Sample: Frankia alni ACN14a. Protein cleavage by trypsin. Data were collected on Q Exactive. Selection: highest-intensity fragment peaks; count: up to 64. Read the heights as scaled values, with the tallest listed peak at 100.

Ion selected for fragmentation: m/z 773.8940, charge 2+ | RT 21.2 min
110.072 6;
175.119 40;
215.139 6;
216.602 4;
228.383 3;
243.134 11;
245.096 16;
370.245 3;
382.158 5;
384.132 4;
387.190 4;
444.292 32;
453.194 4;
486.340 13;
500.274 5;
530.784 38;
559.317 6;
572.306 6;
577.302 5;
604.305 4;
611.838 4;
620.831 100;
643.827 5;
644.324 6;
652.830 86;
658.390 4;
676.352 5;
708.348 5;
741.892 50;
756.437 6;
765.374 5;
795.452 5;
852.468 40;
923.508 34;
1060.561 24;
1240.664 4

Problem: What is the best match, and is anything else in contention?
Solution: LEPM(ox)HAGHVDGLVR
Posterior probability: 99%
Alternative assignments: n/a

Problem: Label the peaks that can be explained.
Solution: Imm-H = 110.07 | y1 = 175.12 | a2 = 215.14 | b2 = 243.13 | PM(ox) internal = 245.10 | y3-NH3 = 370.25 | PM(ox)H internal = 382.16 | y4 = 444.29 | PM(ox)HA internal = 453.19 | y10 2+ = 530.78 | y5 = 559.32 | y11-CH4SO 2+ = 572.31 | y11 2+ = 604.31 | y12-CH4SO 2+ = 620.83 | y12-H2O 2+ = 643.83 | y12-NH3 2+ = 644.32 | y12 2+ = 652.83 | y6 = 658.39 | y13-H2O 2+ = 708.35 | parent-CH4SO 2+ = 741.89 | parent-NH3 2+ = 765.37 | y7 = 795.45 | y8 = 852.47 | y9 = 923.51 | y10 = 1060.56

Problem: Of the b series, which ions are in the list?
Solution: b2.